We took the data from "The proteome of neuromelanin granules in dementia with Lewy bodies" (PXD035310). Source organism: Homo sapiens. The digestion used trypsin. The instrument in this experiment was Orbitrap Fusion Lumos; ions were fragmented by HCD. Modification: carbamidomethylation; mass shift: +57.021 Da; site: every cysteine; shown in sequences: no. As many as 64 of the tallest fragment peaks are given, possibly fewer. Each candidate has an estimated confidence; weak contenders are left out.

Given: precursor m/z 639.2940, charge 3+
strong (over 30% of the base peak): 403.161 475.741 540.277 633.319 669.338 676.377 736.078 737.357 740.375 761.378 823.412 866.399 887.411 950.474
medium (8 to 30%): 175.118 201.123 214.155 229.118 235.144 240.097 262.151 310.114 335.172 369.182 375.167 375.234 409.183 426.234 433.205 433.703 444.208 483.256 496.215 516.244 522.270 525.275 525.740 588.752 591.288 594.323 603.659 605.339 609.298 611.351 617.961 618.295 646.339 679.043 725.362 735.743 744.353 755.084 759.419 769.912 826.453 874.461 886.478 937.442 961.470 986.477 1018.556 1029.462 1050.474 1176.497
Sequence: DGHVSLQEYM(ox)AFM(ox)ISR (prob. 0.99)
Mods: oxidation on M10 and oxidation on M13 | Molecular formula: C82H126N22O27S2 | Theoretical neutral mass: 1914.8604 Da | Intensity explained: 50% | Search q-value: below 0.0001 | Source protein: Spectrin alpha chain, non-erythrocytic 1 (SPTAN1, Q13813) | Protein's organism: Homo sapiens
Peak labels: 175.118 -> y1 +R, 262.151 -> y2 +S, 375.234 -> y3 +I, 522.270 -> y4 +M(ox), 669.338 -> y5 +F, 335.172 -> y5^2, 740.375 -> y6 +A, 887.411 -> y7 +M(ox), 444.208 -> y7^2, 1050.474 -> y8 +Y, 525.740 -> y8^2, 310.114 -> b3 +DGH, 409.183 -> b4 +V, 496.215 -> b5 +S, 609.298 -> b6 +L, 737.357 -> b7 +Q, 369.182 -> b7^2, 866.399 -> b8 +E, 433.703 -> b8^2, 1029.462 -> b9 +Y, 1176.497 -> b10 +M(ox), 588.752 -> b10^2, 605.339 -> y5-CH4SO, 676.377 -> y6-CH4SO, 823.412 -> y7-CH4SO, 986.477 -> y8-CH4SO, 591.288 -> b6-H2O, 617.961 -> prec-CH4SO^3, 201.123 -> internal-SL, 618.295 -> prec-CH4SO^3 13C